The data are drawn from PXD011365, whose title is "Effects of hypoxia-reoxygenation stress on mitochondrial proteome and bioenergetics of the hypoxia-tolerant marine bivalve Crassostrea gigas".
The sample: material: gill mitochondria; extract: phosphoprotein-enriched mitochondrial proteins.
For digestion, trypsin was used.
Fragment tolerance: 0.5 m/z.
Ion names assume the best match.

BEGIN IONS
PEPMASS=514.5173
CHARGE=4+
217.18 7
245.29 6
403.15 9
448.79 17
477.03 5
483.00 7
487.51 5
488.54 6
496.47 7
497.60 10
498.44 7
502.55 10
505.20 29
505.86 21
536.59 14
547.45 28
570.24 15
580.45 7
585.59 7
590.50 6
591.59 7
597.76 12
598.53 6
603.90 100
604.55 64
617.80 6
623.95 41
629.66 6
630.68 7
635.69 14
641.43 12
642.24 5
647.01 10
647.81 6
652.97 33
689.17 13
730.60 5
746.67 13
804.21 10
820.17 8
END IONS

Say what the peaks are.
403.15 = y10^3+, 483.00 = y8^2+, 547.45 = y9^2+, 603.90 = y10^2+, 623.95 = y16^3+, 652.97 = y17^3+, 689.17 = y12^2+, 746.67 = y13^2+, 820.17 = y14^2+

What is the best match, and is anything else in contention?
VSDDFDGLLEIHPTNVKR
Certainty: confident
Close rivals: none in contention

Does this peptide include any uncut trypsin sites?
Missed cleavage count: 1; located after K17.

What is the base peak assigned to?
What appears at m/z 603.90 is y10^2+, namely the last 10 residues (LEIHPTNVKR), charge 2+.

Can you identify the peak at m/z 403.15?
The m/z 403.15 peak is y10^3+, meaning the last 10 residues (LEIHPTNVKR), charge 3+.

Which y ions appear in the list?
y8, y9, y10, y12, y13, y14, y16 and y17.